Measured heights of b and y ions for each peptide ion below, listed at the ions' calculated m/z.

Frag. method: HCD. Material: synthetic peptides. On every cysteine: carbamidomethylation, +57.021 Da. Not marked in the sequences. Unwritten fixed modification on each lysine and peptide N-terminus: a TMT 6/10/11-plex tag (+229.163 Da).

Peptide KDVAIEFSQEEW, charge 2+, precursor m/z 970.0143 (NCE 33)
205.097 ... 260 "y1" / 334.140 ... 50 "y2" / 463.182 ... 20 "y3" / 557.847 ... 999 "b6^2" / 587.428 ... 100 "b1" / 591.241 ... 20 "y4" / 631.381 ... 519 "b7^2" / 674.897 ... 390 "b8^2" / 678.273 ... 10 "y5" / 702.455 ... 240 "b2" /
738.927 ... 390 "b9^2" / 801.523 ... 120 "b3" / 803.448 ... 579 "b10^2" / 867.969 ... 370 "b11^2" / 872.561 ... 220 "b4" / 985.645 ... 180 "b5" / 1114.687 ... 220 "b6" / 1261.756 ... 90 "b7" / 1348.788 ... 50 "b8" / 1476.846 ... 20 "b9"

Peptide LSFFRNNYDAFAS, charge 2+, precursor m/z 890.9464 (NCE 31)
106.050 ... 10 "y1" / 177.087 ... 40 "y2" / 324.155 ... 20 "y3" / 343.254 ... 20 "b1" / 430.286 ... 80 "b2" / 497.787 ... 20 "b6^2" / 554.809 ... 40 "b7^2" / 577.355 ... 100 "b3" / 636.340 ... 30 "b8^2" / 693.854 ... 999 "b9^2" /
724.423 ... 70 "b4" / 729.372 ... 400 "b10^2" / 802.907 ... 569 "b11^2" / 838.425 ... 410 "b12^2" / 880.524 ... 20 "b5" / 1204.538 ... 20 "y10" / 1351.607 ... 20 "y11" / 1386.700 ... 20 "b9" / 1457.737 ... 30 "b10"

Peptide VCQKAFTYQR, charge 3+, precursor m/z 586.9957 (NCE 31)
175.119 ... 879 "y1" / 303.178 ... 50 "y2" / 329.239 ... 290 "b1" / 466.241 ... 60 "y3" / 487.797 ... 380 "b4^2" / 489.269 ... 80 "b2" / 523.315 ... 410 "b5^2" / 567.289 ... 130 "y4" / 571.830 ... 130 "y7^2" / 596.849 ... 609 "b6^2" /
617.328 ... 50 "b3" / 635.859 ... 120 "y8^2" / 647.373 ... 889 "b7^2" / 714.357 ... 130 "y5" / 715.874 ... 799 "y9^2" / 728.905 ... 599 "b8^2" / 785.394 ... 190 "y6" / 792.934 ... 999 "b9^2" / 1430.741 ... 30 "y9"

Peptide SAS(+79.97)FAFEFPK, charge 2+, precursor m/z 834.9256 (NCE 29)
317.202 ... 170 "b1" / 376.276 ... 140 "y1" / 388.239 ... 230 "b2" / 473.328 ... 999 "y2" / 555.238 ... 30 "b3" / 620.397 ... 410 "y3" / 702.306 ... 20 "b4" / 749.440 ... 210 "y4" / 773.343 ... 140 "b5" / 896.508 ... 210 "y5" /
920.412 ... 70 "b6" / 967.545 ... 160 "y6" / 1049.454 ... 110 "b7" / 1114.613 ... 200 "y7" / 1196.523 ... 110 "b8" / 1281.612 ... 20 "y8"

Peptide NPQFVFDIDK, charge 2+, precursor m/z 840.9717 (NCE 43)
344.213 ... 999 "b1" / 376.276 ... 789 "y1" / 441.266 ... 90 "b2" / 491.303 ... 160 "y2" / 569.324 ... 220 "b3" / 604.387 ... 210 "y3" / 716.393 ... 150 "b4" / 719.414 ... 90 "y4" / 815.461 ... 50 "b5" / 866.482 ... 110 "y5" /
962.530 ... 10 "b6" / 965.551 ... 50 "y6" / 1077.557 ... 50 "b7" / 1112.619 ... 40 "y7" / 1337.730 ... 20 "y9"

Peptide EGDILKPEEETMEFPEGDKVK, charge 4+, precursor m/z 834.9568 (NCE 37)
359.213 ... 150 "b1" / 376.276 ... 470 "y1" / 410.920 ... 10 "y7^3" / 416.234 ... 50 "b2" / 416.805 ... 739 "y3^2" / 474.318 ... 30 "y4^2" / 475.344 ... 120 "y2" / 502.829 ... 370 "y5^2" / 531.261 ... 669 "b3" / 557.847 ... 999 "b6^2" /
606.374 ... 50 "b7^2" / 615.877 ... 659 "y7^2" / 644.345 ... 220 "b4" / 670.895 ... 250 "b8^2" / 689.411 ... 340 "y8^2" / 735.416 ... 180 "b9^2" / 753.932 ... 100 "y9^2" / 757.429 ... 290 "b5" / 799.938 ... 300 "b10^2" / 819.452 ... 150 "y10^2" /
832.602 ... 140 "y3" / 850.461 ... 280 "b11^2" / 860.799 ... 90 "y16^3" / 869.976 ... 140 "y11^2" / 898.494 ... 50 "y17^3" / 915.982 ... 180 "b12^2" / 934.497 ... 70 "y12^2" / 936.189 ... 150 "y18^3" / 947.629 ... 30 "y4" / 954.828 ... 60 "b19^3" /
980.503 ... 539 "b13^2" / 987.851 ... 30 "b20^3" / 999.019 ... 100 "y13^2" / 1004.650 ... 120 "y5" / 1054.037 ... 220 "b14^2" / 1063.540 ... 50 "y14^2" / 1112.066 ... 270 "y15^2" / 1114.687 ... 110 "b6" / 1133.693 ... 60 "y6" / 1167.085 ... 70 "b16^2" /
1230.746 ... 410 "y7" / 1253.109 ... 80 "b18^2" / 1377.814 ... 100 "y8" / 1506.857 ... 40 "y9"

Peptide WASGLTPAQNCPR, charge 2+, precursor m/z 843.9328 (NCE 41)
175.119 ... 360 "y1" / 272.172 ... 709 "y2" / 416.250 ... 999 "b1" / 432.202 ... 170 "y3" / 487.287 ... 599 "b2" / 546.245 ... 160 "y4" / 574.319 ... 360 "b3" / 631.340 ... 719 "b4" / 674.304 ... 70 "y5" / 744.424 ... 679 "b5" /
842.394 ... 629 "y7" / 845.472 ... 829 "b6" / 943.441 ... 230 "y8" / 1013.562 ... 160 "b8" / 1113.547 ... 240 "y10" / 1141.620 ... 70 "b9" / 1200.579 ... 460 "y11" / 1271.616 ... 819 "y12"